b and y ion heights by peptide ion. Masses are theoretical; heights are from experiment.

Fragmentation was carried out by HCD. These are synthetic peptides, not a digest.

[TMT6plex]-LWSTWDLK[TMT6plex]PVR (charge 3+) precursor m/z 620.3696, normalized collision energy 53
<pre>
picco 175.119: 1000 [y1]
picco 186.124: 10 [y3++]
picco 274.187: 50 [y2]
picco 343.254: 880 [b1]
picco 364.753: 10 [y4++]
picco 371.240: 440 [y3]
picco 421.295: 80 [y5++]
picco 478.808: 10 [y6++]
picco 529.334: 240 [b2]
picco 616.366: 150 [b3]
picco 717.413: 60 [b4]
picco 728.498: 20 [y4]
picco 841.582: 60 [y5]
picco 956.609: 20 [y6]
picco 1018.520: 60 [b6]
</pre>

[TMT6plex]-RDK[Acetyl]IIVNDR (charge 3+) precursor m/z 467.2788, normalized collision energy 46
<pre>
picco 175.119: 1000 [y1]
picco 193.639: 120 [b1++]
picco 251.153: 440 [b2++]
picco 290.146: 90 [y2]
picco 336.206: 390 [b3++]
picco 386.271: 60 [b1]
picco 392.748: 180 [b4++]
picco 404.189: 180 [y3]
picco 449.290: 160 [b5++]
picco 498.824: 40 [b6++]
picco 501.298: 840 [b2]
picco 503.257: 380 [y4]
picco 613.359: 30 [b8++]
picco 616.341: 290 [y5]
picco 671.404: 70 [b3]
picco 729.425: 60 [y6]
picco 784.488: 90 [b4]
picco 897.572: 40 [b5]
picco 899.531: 40 [y7]
picco 1014.558: 30 [y8]
</pre>

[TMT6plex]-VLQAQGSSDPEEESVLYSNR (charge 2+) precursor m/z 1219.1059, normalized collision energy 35
<pre>
picco 175.119: 70 [y1]
picco 289.162: 20 [y2]
picco 329.239: 290 [b1]
picco 376.194: 50 [y3]
picco 442.323: 210 [b2]
picco 539.257: 70 [y4]
picco 570.381: 280 [b3]
picco 641.418: 150 [b4]
picco 652.341: 60 [y5]
picco 751.410: 20 [y6]
picco 769.477: 120 [b5]
picco 826.498: 50 [b6]
picco 838.442: 90 [y7]
picco 913.530: 50 [b7]
picco 967.484: 80 [y8]
picco 1000.562: 40 [b8]
picco 1096.527: 70 [y9]
picco 1115.589: 430 [b9]
picco 1225.570: 10 [y10]
picco 1322.622: 1000 [y11]
picco 1341.685: 30 [b11]
picco 1437.649: 20 [y12]
picco 1470.727: 20 [b12]
picco 1524.681: 30 [y13]
picco 1599.770: 10 [b13]
picco 1611.713: 20 [y14]
picco 1668.735: 70 [y15]
picco 1686.802: 10 [b14]
picco 1785.870: 10 [b15]
picco 1796.793: 20 [y16]
picco 1867.830: 40 [y17]
picco 1898.954: 10 [b16]
picco 1995.889: 20 [y18]
</pre>

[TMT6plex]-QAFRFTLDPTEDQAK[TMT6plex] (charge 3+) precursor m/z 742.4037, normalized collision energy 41
<pre>
picco 120.081: 230 [imm F]
picco 358.229: 250 [b1]
picco 366.721: 150 [b4++]
picco 376.276: 450 [y1]
picco 429.266: 250 [b2]
picco 440.256: 20 [b5++]
picco 447.313: 310 [y2]
picco 490.779: 70 [b6++]
picco 509.274: 10 [y7++]
picco 547.321: 100 [b7++]
picco 575.371: 290 [y3]
picco 576.334: 130 [b3]
picco 604.835: 1000 [b8++]
picco 690.398: 170 [y4]
picco 732.435: 30 [b4]
picco 768.406: 20 [b11++]
picco 819.441: 70 [y5]
picco 825.920: 50 [b12++]
picco 889.949: 10 [b13++]
picco 920.489: 60 [y6]
picco 980.552: 50 [b6]
picco 1017.541: 220 [y7]
picco 1093.636: 20 [b7]
picco 1208.662: 120 [b8]
</pre>

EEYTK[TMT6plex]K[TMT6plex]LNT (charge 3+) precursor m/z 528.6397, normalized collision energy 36
<pre>
picco 120.066: 193 [y1]
picco 234.108: 84 [y2]
picco 259.092: 313 [b2]
picco 531.358: 446 [y5++]
picco 581.882: 542 [y6++]
picco 619.363: 470 [b6++]
picco 663.413: 1000 [y7++]
picco 675.905: 157 [b7++]
picco 704.450: 470 [y4]
picco 727.935: 84 [y8++]
picco 880.461: 96 [b5]
</pre>

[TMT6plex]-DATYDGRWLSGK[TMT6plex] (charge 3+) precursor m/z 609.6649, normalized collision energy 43
<pre>
picco 345.197: 1000 [b1]
picco 376.276: 290 [y1]
picco 416.234: 530 [b2]
picco 433.297: 370 [y2]
picco 504.751: 70 [b7++]
picco 516.811: 310 [y7++]
picco 517.282: 700 [b3]
picco 520.329: 980 [y3]
picco 633.413: 370 [y4]
picco 680.345: 170 [b4]
picco 741.899: 50 [y11++]
picco 795.372: 580 [b5]
picco 819.493: 160 [y5]
picco 852.394: 150 [b6]
</pre>